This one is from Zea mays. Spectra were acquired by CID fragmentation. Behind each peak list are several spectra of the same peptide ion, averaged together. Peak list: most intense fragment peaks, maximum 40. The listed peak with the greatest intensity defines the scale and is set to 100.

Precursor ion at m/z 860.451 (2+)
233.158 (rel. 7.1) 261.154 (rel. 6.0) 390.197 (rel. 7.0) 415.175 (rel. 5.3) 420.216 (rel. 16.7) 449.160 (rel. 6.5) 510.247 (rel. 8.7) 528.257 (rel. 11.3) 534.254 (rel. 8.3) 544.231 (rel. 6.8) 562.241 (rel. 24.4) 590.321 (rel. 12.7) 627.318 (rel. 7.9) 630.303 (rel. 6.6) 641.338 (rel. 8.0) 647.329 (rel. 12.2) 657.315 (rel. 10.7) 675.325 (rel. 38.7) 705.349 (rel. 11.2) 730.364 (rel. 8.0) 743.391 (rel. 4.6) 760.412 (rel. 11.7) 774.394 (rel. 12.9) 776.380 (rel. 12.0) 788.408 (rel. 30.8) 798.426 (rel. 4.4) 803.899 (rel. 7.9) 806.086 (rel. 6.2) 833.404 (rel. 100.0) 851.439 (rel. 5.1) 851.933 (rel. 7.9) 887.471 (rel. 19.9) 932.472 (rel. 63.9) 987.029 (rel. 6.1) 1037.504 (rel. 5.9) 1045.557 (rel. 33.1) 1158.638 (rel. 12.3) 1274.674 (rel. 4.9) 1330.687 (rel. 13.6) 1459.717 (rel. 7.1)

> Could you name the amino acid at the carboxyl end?
Residue: lysine (K).

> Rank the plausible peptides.
IFEGDLLVGADGIWSK (0.99)

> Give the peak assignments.
233.16 a2+
261.15 b2+
390.20 b3+
415.18 int EGDL
420.22 y3+
449.16 int FEGD
534.25 a5+
544.23 b5-H2O+
562.24 b5+
590.32 y5+
647.33 a6+
657.32 b6-H2O+
675.33 b6+
705.35 y6+
730.36 y14++
760.41 a7+
776.38 y7+
788.41 b7+
803.90 y15++
833.40 y8+
851.44 precursor-H2O++
851.93 precursor-NH3++
887.47 b8+
932.47 y9+
1045.56 y10+
1158.64 y11+
1330.69 y13+
1459.72 y14+

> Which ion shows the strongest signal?
The ion observed at m/z 833.404 is y8+. It represents the last 8 residues (GADGIWSK), charge 1+.

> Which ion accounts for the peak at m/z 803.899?
Identity of m/z 803.899: y15++ - the last 15 residues (FEGDLLVGADGIWSK), charge 2+.

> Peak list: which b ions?
b2, b3, b5, b6, b7 and b8.

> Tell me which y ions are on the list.
y3, y5, y6, y7, y8, y9, y10, y11, y13, y14 and y15.